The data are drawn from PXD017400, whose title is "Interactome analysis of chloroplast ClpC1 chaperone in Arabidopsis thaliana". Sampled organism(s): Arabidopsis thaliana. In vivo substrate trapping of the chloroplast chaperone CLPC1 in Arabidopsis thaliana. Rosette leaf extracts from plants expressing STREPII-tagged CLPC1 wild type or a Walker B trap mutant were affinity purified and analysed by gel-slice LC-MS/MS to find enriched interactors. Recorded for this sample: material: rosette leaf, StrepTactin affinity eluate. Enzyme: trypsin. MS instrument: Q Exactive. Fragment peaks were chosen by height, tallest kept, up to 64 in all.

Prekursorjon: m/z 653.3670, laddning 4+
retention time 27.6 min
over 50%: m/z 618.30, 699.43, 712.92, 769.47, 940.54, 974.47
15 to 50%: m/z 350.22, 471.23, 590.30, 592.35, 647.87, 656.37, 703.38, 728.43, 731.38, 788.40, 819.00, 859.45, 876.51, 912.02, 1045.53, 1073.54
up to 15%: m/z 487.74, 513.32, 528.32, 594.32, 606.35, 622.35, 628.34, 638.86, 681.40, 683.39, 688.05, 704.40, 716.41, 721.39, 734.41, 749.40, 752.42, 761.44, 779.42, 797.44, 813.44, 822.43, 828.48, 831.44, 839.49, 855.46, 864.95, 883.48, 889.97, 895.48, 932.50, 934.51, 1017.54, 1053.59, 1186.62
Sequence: RAEGGFLGADVILQQLKDGPTIRR [99%]
Mods: none
Elemental formula: C114H192N36O34
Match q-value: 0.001
Observed mass: 2609.439 Da
Residues the ladder does not order: R1-G5, L16-D18, G19-R24
Peak labels: 350.22 is y6^2; 471.23 is b5; 487.74 is b10^2; 513.32 is y13^3; 528.32 is y9^2; 592.35 is y10^2; 618.30 is b6; 647.87 is y11-NH3^2; 656.37 is y11^2; 681.40 is y6-H2O; 699.43 is y6; 704.40 is y12-NH3^2; 712.92 is y12^2; 731.38 is b7; 769.47 is y13^2; 788.40 is b8; 797.44 is y7-NH3; 819.00 is y14^2; 831.44 is a9; 859.45 is b9; 876.51 is y15^2; 912.02 is y16^2; 940.54 is y17^2; 974.47 is b10; 1073.54 is b11; 1186.62 is b12